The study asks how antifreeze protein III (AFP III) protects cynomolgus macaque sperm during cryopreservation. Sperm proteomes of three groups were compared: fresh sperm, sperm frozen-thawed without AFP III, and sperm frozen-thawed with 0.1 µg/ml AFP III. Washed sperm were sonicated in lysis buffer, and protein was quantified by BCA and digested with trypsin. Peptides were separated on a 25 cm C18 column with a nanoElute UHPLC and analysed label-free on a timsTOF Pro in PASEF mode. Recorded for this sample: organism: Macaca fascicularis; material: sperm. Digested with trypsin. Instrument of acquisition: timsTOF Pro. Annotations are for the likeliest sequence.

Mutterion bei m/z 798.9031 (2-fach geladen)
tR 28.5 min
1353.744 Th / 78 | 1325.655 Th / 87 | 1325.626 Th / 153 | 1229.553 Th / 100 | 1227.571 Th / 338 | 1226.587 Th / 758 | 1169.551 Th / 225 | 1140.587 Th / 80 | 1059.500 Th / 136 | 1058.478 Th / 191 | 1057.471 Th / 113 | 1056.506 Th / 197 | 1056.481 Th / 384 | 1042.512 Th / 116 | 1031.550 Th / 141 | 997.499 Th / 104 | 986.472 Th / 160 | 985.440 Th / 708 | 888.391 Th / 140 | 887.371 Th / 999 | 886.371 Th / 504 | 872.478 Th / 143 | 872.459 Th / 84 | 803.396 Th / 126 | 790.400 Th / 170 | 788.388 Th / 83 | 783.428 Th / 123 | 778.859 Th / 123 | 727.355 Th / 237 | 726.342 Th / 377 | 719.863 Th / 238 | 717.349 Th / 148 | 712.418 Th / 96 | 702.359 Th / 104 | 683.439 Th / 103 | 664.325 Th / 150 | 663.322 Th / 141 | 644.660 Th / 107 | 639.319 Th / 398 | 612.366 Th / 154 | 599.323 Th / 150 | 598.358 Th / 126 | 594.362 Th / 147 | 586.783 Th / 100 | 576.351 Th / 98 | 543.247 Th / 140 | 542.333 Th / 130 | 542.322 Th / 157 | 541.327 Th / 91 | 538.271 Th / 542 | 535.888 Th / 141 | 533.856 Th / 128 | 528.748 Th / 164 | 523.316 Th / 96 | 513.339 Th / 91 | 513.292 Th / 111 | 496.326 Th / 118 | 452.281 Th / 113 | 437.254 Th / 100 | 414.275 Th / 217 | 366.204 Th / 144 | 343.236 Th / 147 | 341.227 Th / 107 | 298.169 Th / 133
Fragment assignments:
y4 538.271
y5 639.319
y6 726.342
y7 886.371
y8 985.440
y9 1056.481
y9++ 528.748
y10 1169.551
y11 1226.587
y12 1325.655
y12++ 663.322
y13++ 719.863
b6 541.327
b7 612.366
b6-H2O 523.316
b7-H2O 594.362
precursor-NH3++ 790.400
Candidate: TGLVGLAVC[Carbamidomethyl]STPHER
Conf.: 0.99
Next best: none close
Molecular formula: C67H113N21O22S; Matched intensity: 42%; Cleavages seen: 10 of 14; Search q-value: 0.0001; Neutral mass: 1595.792 Da